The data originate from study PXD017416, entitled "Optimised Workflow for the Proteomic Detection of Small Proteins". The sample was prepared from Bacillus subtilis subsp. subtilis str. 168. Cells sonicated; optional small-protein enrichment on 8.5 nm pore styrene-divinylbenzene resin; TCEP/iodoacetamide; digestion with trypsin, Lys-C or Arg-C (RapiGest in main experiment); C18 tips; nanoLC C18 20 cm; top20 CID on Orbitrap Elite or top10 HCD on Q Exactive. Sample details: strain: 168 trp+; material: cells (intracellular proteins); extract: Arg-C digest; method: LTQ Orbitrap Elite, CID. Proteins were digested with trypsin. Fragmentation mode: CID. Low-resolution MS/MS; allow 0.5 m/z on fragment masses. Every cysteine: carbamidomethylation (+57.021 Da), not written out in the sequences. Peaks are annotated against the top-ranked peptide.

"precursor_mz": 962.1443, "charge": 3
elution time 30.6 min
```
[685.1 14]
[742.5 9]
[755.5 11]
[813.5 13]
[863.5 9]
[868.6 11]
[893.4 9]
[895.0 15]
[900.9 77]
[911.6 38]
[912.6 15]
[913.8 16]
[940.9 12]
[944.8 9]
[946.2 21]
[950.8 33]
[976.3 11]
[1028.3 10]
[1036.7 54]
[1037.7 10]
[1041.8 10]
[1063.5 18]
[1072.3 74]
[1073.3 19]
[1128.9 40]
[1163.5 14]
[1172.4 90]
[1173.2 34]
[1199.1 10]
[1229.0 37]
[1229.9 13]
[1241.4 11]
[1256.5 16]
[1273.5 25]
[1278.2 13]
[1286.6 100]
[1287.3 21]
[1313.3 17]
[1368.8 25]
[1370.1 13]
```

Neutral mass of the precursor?
Evaluating 3 × (m/z − 1.00728) gives 2883.411 Da.

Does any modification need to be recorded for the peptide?
None to report.

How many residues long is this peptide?
26 residues long.

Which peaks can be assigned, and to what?
685.1 y11 2+
742.5 b7
755.5 y6
813.5 b8
868.6 y7
900.9 y24 3+
911.6 y16 2+
913.8 b25 3+
1036.7 y18 2+
1072.3 y19 2+
1128.9 y20 2+
1172.4 y21 2+
1229.0 y22 2+
1256.5 b23 2+
1286.6 y23 2+
1368.8 y11
1370.1 b25 2+

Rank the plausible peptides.
NAKDLSLAYSPGVAEPCKDIHEDINK
Assignment confidence: 0.99

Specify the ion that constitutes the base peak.
m/z 1286.6 = y23 2+; the last 23 residues (DLSLAYSPGVAEPCKDIHEDINK), charge 2+.

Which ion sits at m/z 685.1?
The ion y11 2+ accounts for m/z 685.1: the last 11 residues (PCKDIHEDINK), charge 2+.

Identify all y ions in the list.
y6, y7, y11, y16, y18, y19, y20, y21, y22, y23 and y24.

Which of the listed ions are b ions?
b7, b8, b23 and b25.